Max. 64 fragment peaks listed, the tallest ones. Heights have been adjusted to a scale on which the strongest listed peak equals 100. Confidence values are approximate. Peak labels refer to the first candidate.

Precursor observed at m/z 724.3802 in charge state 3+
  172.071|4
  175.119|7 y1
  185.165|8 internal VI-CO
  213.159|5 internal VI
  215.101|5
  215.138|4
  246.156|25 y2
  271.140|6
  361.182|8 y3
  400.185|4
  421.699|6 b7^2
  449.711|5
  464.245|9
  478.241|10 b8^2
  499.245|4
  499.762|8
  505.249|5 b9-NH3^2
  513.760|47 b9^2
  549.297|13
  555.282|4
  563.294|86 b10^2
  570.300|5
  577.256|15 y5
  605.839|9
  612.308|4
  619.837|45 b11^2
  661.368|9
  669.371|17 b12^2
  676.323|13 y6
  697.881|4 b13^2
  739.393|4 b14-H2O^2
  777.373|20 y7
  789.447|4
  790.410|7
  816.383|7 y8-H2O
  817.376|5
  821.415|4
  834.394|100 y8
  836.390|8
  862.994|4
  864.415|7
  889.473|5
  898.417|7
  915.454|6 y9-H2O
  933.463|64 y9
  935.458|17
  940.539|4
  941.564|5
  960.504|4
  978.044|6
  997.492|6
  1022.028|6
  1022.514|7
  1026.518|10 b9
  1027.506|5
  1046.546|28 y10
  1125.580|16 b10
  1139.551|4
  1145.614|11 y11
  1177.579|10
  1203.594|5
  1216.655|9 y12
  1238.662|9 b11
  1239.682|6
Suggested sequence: KPGRENC(+57.02)IAVIVGTVTDDAR - 0.99
Calculated monoisotopic mass: 2170.1165 Da | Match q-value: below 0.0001 | Protein: Large ribosomal subunit protein eL18 (103315334, A0A7M7H1R7) | Protein positions: 72-91 | Taxon: Nasonia vitripennis | Stretches of unproven order: K1-C7, T16-D17

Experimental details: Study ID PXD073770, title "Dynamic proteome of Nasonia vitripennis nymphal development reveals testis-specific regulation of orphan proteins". Sample species: Nasonia vitripennis. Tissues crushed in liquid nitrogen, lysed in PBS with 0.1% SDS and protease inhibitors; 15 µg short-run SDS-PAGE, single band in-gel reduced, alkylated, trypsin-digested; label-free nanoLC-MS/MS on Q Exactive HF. The sample was digested using trypsin. MS/MS acquired on Q Exactive HF.